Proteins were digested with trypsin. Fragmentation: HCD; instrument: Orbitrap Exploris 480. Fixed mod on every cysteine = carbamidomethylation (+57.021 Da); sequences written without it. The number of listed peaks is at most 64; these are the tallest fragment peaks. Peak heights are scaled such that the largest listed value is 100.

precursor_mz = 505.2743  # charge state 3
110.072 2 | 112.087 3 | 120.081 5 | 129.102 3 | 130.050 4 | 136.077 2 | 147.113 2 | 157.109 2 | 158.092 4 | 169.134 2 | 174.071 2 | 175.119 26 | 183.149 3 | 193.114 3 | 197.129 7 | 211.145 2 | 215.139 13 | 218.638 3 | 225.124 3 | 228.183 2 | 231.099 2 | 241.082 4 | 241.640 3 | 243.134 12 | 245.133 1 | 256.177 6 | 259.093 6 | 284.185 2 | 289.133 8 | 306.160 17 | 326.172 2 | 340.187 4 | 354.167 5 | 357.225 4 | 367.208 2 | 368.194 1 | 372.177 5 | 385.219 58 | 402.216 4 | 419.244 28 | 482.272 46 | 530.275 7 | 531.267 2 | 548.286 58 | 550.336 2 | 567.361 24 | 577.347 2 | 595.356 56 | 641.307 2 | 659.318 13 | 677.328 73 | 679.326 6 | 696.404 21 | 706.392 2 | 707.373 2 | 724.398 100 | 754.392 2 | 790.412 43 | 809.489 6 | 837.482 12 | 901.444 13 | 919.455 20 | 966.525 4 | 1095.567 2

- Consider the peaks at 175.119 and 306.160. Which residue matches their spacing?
  The interval measures 131.041 and matches methionine (M), residue mass 131.040.

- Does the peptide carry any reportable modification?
  Modifications to report: none.

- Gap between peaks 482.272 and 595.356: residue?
  The match is leucine or isoleucine (L/I): gap 113.084, residue mass 113.084.

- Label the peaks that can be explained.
  imm(R-NH3) 112.087
b2-NH3++ 120.081
y1-H2O 157.109
y1-NH3 158.092
y1 175.119
int. PL-CO 183.149
b3++ 193.114
int. PL 211.145
int. LE-CO 215.139
int. LE-H2O 225.124
a2 228.183
int. EE-CO 231.099
int. EE-H2O 241.082
b4++ 241.640
int. LE 243.134
int. LM 245.133
b2 256.177
int. EE 259.093
y2-NH3 289.133
y2 306.160
int. VEP 326.172
int. EPL 340.187
int. ELE-H2O 354.167
a3 357.225
b3-H2O 367.208
b3-NH3 368.194
int. ELE 372.177
b3 385.219
y3-NH3 402.216
y3 419.244
b4 482.272
y4-H2O 530.275
y4 548.286
a5 567.361
b5-H2O 577.347
b5 595.356
y5-H2O 659.318
y5 677.328
a6 696.404
b6-H2O 706.392
b6-NH3 707.373
b6 724.398
y6 790.412
a7 809.489
b7 837.482
y7-H2O 901.444
y7 919.455
b8 966.525
b9 1095.567

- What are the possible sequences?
  RVEPLELEELMR [99%]

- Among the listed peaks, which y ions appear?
  y1, y2, y3, y4, y5, y6 and y7.

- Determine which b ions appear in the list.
  b2, b3, b4, b5, b6, b7, b8 and b9.